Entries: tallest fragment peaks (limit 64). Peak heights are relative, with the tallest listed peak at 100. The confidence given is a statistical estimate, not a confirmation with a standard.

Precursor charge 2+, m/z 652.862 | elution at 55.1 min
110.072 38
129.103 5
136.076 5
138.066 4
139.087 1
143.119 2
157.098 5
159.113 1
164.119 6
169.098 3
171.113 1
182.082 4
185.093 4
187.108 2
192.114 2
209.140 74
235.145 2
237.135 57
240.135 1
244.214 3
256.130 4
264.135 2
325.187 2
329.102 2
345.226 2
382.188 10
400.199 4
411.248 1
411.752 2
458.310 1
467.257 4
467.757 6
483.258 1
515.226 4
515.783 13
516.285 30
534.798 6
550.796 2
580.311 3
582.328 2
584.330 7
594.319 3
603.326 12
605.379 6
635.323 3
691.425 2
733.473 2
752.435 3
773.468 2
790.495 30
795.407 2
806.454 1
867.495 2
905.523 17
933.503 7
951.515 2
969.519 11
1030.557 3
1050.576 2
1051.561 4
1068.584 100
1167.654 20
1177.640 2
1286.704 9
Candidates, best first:
  HVYDGKFLARV - 99%
Mods: none
Calculated monoisotopic mass: 1303.7037 Da
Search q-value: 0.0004
Protein: Cholinesterase (BCHE, P06276)
Protein positions: 154-164
Protein's organism: Homo sapiens
Neutral mass: 1303.709 Da
Explained peaks: y9 = 1068.584; a2 = 209.140; b2 = 237.135; Imm-H = 110.072; y7 = 790.495; y10 = 1167.654; y8 = 905.523; b3-H2O = 382.188; y10(2+) = 584.330; y5 = 605.379; y9(2+) = 534.798; Imm-Y = 136.076; b4 = 515.226; y9-NH3 = 1051.561; b3 = 400.199; b10(2+) = 594.319; y9-H2O = 1050.576; y6 = 733.473; y3 = 345.226; y7-NH3 = 773.468; y4 = 458.310

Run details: The sample under study is from Homo sapiens. The sample: extract: MHC class I immunoprecipitated peptides. The peptides went into the measurement without being digested by a protease. Mass spectrometer used: orbitrap.